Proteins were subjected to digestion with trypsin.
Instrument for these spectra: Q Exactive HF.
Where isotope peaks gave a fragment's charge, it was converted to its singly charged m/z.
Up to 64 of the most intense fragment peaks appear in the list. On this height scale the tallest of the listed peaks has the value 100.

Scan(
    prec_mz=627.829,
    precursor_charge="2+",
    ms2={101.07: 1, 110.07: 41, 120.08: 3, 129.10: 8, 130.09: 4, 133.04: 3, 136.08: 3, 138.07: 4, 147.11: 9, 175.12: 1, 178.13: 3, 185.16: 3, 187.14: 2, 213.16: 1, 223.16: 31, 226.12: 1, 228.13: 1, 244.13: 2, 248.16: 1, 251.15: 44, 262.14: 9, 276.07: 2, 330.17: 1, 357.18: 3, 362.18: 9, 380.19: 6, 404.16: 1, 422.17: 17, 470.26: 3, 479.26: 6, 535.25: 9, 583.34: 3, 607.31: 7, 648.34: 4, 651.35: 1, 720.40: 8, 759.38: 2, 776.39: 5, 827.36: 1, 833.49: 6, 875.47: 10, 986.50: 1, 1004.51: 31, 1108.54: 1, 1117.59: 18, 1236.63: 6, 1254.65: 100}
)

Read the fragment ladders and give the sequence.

Taking the precursor at m/z 627.829 with its charge of 2+, we get a neutral mass of 1253.643 Da.

With water plus a proton (19.018) as the starting point, the y ladder from the C-terminus reads:
y1 147.11: +128.09 = K
y2 262.14: +115.03 = D
y3 422.17: +160.03 = C(+57.02)
y4 535.25: +113.08 = L/I
y5 648.34: +113.09 = L/I
y6 776.39: +128.05 = Q
y7 875.47: +99.08 = V
y8 1004.51: +129.04 = E
y9 1117.59: +113.08 = L/I
From the last y ion up to MH+: 137.06 = H

b-ion ladder, read starting at the N-terminus, from a single proton (1.007):
b2 251.15: +250.14 = a gap, perhaps H + L/I
b3 380.19: +129.04 = E
b4 479.26: +99.07 = V
b5 607.31: +128.05 = Q
b6 720.40: +113.09 = L/I
b7 833.49: +113.09 = L/I
b9 1108.54: +275.05 = a gap, perhaps C(+57.02) + D
From the end of the b ladder to the whole peptide (MH+, less water): 128.10 = K

The peptide HLEVQLLC[Carbamidomethyl]DK is the match, with a theoretical mass of 1253.644 Da. Caveat: nothing in these steps tells L from I.

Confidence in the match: 99%
Ions assigned:
101.07	imm. Q
110.07	imm. H
129.10	y1-H2O
130.09	y1-NH3
133.04	imm. C(cam)
147.11	y1
223.16	a2
228.13	int. VQ
244.13	y2-H2O
251.15	b2
262.14	y2
357.18	int. EVQ
362.18	b3-H2O
380.19	b3
404.16	y3-H2O
422.17	y3
470.26	int. LEVQ
479.26	b4
535.25	y4
607.31	b5
648.34	y5
720.40	b6
776.39	y6
833.49	b7
875.47	y7
986.50	y8-H2O
1004.51	y8
1108.54	b9
1117.59	y9
1254.65	precursor